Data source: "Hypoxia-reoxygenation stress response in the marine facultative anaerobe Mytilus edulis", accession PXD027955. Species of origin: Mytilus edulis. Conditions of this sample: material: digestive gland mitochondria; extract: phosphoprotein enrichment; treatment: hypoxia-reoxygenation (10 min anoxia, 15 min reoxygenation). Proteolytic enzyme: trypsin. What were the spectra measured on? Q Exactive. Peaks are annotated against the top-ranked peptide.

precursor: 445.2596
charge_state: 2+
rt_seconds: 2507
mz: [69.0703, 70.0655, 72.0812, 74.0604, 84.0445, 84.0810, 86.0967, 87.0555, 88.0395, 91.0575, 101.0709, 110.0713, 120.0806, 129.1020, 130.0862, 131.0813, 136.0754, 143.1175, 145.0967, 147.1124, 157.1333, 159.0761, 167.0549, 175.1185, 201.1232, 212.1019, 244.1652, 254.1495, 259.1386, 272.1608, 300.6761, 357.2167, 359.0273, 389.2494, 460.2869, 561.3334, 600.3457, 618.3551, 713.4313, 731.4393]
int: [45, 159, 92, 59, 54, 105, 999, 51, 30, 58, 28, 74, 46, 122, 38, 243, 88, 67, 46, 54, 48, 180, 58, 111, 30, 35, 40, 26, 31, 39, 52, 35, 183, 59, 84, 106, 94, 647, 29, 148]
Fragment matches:
86.0967 Imm-L/I
618.3551 y6
131.0813 a2
159.0761 b2
731.4393 y7
175.1185 y1
561.3334 y5
600.3457 y6-H2O
460.2869 y4
389.2494 y3
74.0604 Imm-T
300.6761 y6-H2O^2
244.1652 a3
272.1608 b3
357.2167 y7-H2O^2
259.1386 y2-NH3
713.4313 y7-H2O
254.1495 b3-H2O
Top candidate: SAIGTALTR [99%]
Formula: C37H68N12O13 | Calculated monoisotopic mass: 888.5029 Da | Precursor mass error: +2.0 ppm | Share of listed intensity explained: 66% | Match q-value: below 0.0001 | Precursor neutral mass: 888.505 Da